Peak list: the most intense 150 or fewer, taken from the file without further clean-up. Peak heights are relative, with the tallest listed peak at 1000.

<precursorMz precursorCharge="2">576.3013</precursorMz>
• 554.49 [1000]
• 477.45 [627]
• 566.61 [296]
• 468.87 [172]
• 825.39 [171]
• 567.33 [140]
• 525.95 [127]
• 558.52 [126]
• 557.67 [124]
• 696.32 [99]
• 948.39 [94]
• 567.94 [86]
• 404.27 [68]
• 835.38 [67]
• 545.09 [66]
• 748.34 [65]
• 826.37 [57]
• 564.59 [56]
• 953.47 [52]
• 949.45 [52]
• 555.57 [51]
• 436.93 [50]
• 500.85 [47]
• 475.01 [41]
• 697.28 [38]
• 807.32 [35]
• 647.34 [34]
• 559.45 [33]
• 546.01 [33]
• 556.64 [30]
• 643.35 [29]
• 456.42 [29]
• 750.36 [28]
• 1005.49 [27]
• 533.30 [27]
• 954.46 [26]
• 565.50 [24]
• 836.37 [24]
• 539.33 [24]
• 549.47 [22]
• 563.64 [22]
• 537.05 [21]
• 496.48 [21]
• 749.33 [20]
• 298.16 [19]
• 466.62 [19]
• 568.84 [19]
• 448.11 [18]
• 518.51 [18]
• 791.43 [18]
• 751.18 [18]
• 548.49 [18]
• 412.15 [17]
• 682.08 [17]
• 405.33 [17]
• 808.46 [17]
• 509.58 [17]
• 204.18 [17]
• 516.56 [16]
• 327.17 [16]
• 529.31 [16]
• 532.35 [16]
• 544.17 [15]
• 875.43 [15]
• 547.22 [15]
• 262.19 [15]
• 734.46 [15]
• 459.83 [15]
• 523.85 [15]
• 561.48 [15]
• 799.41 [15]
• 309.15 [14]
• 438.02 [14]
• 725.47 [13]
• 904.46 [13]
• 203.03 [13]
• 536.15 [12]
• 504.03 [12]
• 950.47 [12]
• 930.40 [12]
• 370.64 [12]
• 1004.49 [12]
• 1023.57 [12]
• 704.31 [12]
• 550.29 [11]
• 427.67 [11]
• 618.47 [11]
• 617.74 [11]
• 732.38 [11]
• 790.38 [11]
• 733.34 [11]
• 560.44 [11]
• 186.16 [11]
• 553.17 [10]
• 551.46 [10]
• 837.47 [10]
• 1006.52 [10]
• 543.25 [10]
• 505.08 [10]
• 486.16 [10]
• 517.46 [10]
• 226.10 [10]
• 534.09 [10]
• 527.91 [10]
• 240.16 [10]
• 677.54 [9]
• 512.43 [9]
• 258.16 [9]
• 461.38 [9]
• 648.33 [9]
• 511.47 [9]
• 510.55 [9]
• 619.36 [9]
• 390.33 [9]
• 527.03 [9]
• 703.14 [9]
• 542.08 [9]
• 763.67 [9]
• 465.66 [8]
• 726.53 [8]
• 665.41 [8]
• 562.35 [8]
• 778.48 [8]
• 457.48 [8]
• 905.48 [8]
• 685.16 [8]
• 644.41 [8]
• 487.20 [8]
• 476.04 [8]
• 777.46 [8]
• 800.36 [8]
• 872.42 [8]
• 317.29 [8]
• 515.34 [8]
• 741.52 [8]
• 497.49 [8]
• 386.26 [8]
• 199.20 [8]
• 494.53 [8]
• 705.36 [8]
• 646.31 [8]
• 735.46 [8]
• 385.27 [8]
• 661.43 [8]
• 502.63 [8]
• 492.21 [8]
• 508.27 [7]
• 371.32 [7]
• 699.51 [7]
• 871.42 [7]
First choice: TPKEYESLGK
Match confidence: very strong
Elemental formula: C51H82N12O18
Bonds covered: 9 of 9
Order not shown by the fragments: none
Matched peaks: 404.27 [y4]; 533.30 [y5]; 696.32 [y6]; 825.39 [y7]; 953.47 [y8]; 477.45 [y8^2+]; 525.95 [y9^2+]; 748.34 [b6]; 835.38 [b7]; 948.39 [b8]; 1005.49 [b9]; 567.33 [parent-H2O^2+]; 405.33 [y4 isotope]; 697.28 [y6 isotope]; 749.33 [b6 isotope]; 826.37 [y7 isotope]; 836.37 [b7 isotope]; 949.45 [b8 isotope]; 954.46 [y8 isotope]; 1006.52 [b9 isotope]

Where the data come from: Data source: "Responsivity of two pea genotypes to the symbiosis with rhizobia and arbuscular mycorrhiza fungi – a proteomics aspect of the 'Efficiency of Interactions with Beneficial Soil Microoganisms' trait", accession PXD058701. The sample material stems from Lathyrus oleraceus. The sample: strain: k-3358 (low responsive); material: root; treatment: Rhizobium leguminosarum bv. viciae RCAM 1026 + arbuscular mycorrhizal fungi; time: 4 weeks growth; medium: non-sterile soil. Enzymatic digestion was performed using trypsin. Fragment spectra were generated by CID and measured on LTQ Orbitrap. Fragment m/z values are accurate only to about 0.5.